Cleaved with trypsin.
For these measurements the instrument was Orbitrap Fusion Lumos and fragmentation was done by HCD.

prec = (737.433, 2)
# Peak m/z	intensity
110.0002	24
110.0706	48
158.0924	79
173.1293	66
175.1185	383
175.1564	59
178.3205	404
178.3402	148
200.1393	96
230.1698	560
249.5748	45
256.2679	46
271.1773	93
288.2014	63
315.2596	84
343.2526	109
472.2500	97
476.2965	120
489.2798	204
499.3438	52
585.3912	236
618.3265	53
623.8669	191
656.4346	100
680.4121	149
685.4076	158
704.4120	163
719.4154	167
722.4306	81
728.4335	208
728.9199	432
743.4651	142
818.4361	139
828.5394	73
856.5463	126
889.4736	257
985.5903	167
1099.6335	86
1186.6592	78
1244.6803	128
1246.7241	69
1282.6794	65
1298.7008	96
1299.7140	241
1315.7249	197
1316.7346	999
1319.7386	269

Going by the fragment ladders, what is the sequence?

Precursor neutral mass is 1472.851 Da (m/z 737.433, charge state 2+).

Series: y; read from: C-terminus; start: water plus a proton (19.018):
y1 175.1185: +156.1007 = R
y2 288.2014: +113.0829 = L/I
y4 489.2798: +201.0784 = a gap that may be N + S (this step gives no order)
y5 618.3265: +129.0467 = E
y7 818.4361: +200.1096 = a gap that may be L/I + S, or T + V (this step gives no order)
y8 889.4736: +71.0375 = A
y9 1246.7241: +357.2505 = K(+229.16)
Remainder from the last y ion to MH+: 227.13 = a gap that may be A + R, or L/I + N, or Q + V (this step gives no order)

The b ions, taken from the N-terminus, build up from a proton (1.007):
b(n) 585.3912: +584.3839 = an open gap
b(n) 656.4346: +71.0434 = A
b(n) 743.4651: +87.0305 = S
b(n) 856.5463: +113.0812 = L/I
b(n) 985.5903: +129.0440 = E
b(n) 1099.6335: +114.0432 = N
b(n) 1186.6592: +87.0257 = S
Subtracting water and the last b ion from MH+: 269.19 = a gap that may be L/I + R (this step gives no order)

Partial sequence: {227.13}K(+229.16)ASLENSLR. L = Leu or Ile.

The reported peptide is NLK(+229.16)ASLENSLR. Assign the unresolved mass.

NL weighs 227.127, for the gap of 227.13.
Its calculated mass is 1472.851 Da, and the precursor gives 1472.851.

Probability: 99%
Peak assignments: 158.0924: y1-NH3, 175.1185: y1, 200.1393: a2, 230.1698: intact tag, 271.1773: y2-NH3, 288.2014: y2, 472.2500: y4-NH3, 489.2798: y4, 585.3912: b3, 618.3265: y5, 623.8669: y9++, 656.4346: b4, 680.4121: y10++, 728.4335: precursor-H2O++, 728.9199: precursor-NH3++, 743.4651: b5, 818.4361: y7, 856.5463: b6, 889.4736: y8, 985.5903: b7, 1099.6335: b8, 1186.6592: b9, 1246.7241: y9